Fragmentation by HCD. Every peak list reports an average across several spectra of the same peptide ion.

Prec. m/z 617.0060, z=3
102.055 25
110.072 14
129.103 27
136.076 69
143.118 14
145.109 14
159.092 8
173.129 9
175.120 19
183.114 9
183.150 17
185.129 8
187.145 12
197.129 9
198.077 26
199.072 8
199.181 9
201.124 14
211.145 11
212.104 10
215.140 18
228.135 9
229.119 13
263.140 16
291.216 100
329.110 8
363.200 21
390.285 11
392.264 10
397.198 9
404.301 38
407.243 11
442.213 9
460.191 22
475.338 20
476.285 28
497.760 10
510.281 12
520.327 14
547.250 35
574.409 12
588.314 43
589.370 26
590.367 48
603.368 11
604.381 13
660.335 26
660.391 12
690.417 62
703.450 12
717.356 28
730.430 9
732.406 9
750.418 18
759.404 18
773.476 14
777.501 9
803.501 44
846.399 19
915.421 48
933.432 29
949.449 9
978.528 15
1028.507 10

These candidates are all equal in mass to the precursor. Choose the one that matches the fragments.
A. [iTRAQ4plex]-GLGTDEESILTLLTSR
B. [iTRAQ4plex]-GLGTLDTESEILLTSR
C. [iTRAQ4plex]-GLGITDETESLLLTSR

Answer: A, [iTRAQ4plex]-GLGTDEESILTLLTSR. For the b and y ions, the match counts are 10 for A, 4 for B and 5 for C.

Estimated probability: 99%
Matched peaks: 102.055 (immonium E) | 145.109 (cleaved tag) | 175.120 (y1) | 363.200 (y3) | 476.285 (y4) | 588.314 (b5) | 589.370 (y5) | 690.417 (y6) | 717.356 (b6) | 803.501 (y7) | 846.399 (b7) | 915.421 (b8-18) | 933.432 (b8) | 1028.507 (b9-18)